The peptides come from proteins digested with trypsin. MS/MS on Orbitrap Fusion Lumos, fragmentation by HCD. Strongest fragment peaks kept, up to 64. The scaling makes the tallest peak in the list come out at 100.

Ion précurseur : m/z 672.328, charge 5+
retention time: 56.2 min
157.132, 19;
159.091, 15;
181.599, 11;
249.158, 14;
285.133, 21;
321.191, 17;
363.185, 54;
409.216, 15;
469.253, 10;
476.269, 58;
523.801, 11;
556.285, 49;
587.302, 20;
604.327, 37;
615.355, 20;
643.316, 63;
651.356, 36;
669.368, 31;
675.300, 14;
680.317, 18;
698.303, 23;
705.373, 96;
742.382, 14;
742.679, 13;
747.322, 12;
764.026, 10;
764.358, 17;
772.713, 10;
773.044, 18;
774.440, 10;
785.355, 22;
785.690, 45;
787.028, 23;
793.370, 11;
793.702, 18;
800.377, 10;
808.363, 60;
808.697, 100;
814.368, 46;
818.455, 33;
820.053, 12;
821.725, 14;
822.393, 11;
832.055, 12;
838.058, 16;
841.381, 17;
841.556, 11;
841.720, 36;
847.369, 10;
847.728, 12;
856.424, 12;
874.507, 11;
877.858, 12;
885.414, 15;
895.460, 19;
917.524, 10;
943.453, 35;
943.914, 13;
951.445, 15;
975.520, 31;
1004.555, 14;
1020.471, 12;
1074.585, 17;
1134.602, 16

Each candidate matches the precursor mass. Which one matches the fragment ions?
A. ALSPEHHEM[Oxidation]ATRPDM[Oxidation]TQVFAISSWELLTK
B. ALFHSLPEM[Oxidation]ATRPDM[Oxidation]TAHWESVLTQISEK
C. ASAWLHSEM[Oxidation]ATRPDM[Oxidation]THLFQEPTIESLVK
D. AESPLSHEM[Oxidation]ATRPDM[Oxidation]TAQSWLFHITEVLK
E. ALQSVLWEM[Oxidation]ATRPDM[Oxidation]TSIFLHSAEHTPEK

B; ALFHSLPEM[Oxidation]ATRPDM[Oxidation]TAHWESVLTQISEK.

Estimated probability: 0.99
Assigned peaks:
363.185  y3
476.269  y4
604.327  y5
705.373  y6
818.455  y7
917.524  y8
1004.555  y9
772.713  y20(3+)
821.725  y21(3+)
469.253  b4
556.285  b5
669.368  b6
895.460  b8
951.445  b17(2+)
680.317  b18(3+)
785.355  b20(3+)
814.368  b21(3+)
587.302  y5-NH3
651.356  b6-H2O
157.132  a2
285.133  int. FH
159.091  W immonium
773.044  y20(3+)+i
785.690  b20(3+)+i